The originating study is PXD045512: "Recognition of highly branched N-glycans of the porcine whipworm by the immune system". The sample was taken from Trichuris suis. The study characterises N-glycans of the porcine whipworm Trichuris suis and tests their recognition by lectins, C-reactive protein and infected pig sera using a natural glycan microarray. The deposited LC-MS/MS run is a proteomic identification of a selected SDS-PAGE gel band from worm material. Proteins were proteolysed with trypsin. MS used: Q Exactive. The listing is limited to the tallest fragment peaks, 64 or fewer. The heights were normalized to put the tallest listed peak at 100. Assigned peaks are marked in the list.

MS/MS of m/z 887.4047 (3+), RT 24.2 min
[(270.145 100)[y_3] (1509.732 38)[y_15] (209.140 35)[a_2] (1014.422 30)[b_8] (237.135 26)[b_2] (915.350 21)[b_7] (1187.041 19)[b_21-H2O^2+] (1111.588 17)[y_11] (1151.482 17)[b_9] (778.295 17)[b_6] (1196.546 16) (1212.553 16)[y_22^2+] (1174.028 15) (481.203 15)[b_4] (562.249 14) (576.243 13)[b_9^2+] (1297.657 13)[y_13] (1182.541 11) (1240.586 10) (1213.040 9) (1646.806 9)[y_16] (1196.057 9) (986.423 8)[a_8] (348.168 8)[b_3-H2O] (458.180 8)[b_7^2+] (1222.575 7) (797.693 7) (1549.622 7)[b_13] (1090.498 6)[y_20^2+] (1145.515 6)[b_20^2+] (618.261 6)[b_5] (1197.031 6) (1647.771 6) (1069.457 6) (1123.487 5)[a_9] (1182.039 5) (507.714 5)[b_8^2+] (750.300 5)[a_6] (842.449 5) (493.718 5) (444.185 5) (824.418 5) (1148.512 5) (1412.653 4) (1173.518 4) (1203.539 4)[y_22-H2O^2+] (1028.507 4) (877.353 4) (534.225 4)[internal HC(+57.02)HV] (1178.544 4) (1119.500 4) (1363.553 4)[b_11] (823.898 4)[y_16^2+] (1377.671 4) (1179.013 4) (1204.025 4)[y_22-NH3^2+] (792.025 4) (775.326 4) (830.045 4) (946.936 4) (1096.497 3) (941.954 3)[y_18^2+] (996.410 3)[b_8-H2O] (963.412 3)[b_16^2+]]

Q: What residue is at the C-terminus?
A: Glycine, written G.

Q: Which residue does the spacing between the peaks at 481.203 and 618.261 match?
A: The residue mass of histidine (H) is 137.059, which matches the gap of 137.058.

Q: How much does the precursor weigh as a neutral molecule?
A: The calculation (m/z − 1.00728) × 3 returns 2659.192 Da.

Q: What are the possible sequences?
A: HVEDHC(+57.02)HVHPDADGYRPPVATPPG (confidence 99%)

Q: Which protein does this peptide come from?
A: Uncharacterized protein (M513_10152, A0A085LVK4), residues 216 to 239 (not unique: other genes encoding it, 1).